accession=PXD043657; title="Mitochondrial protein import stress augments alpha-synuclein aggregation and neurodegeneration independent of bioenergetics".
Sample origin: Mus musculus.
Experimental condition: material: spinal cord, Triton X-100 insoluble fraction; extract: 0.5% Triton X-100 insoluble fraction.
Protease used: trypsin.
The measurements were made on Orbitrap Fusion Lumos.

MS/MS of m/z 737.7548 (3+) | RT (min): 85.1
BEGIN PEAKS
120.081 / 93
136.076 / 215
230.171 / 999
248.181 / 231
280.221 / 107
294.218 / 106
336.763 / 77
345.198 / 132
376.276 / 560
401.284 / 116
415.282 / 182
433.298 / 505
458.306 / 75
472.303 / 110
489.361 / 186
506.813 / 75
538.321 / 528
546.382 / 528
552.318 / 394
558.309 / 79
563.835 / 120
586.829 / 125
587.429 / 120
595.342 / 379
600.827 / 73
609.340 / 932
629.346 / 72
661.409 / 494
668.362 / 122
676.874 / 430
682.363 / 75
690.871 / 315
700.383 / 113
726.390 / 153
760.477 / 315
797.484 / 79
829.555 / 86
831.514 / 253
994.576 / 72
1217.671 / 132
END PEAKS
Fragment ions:
376.276 → y1 +K(tmt)
433.298 → y2 +G
546.382 → y3 +L
661.409 → y4 +D
760.477 → y5 +V
831.514 → y6 +A
994.576 → y7 +Y
587.429 → b1 +(tmt)-K(tmt)
294.218 → b1++
829.555 → b3 +LE
415.282 → b3++
472.303 → b4++ +N
552.318 → b5++ +C(cam)
1217.671 → b6 +N
609.340 → b6++
690.871 → b7++ +Y
726.390 → b8++ +A
600.827 → b6-NH3++
682.363 → b7-NH3++
136.076 → imm Y
230.171 → cleaved tag
Leading candidate: (tmt)-K(tmt)LENC(cam)NYAVDLGK(tmt)
Confidence in the match: very high
Other possibilities: none found
Modifications: a TMT 6/10/11-plex tag on the N-terminus, a TMT 6/10/11-plex tag on K1, carbamidomethylation on C5 and a TMT 6/10/11-plex tag on K13
Backbone bonds with an ion: 11 of 12
Organism: Mus musculus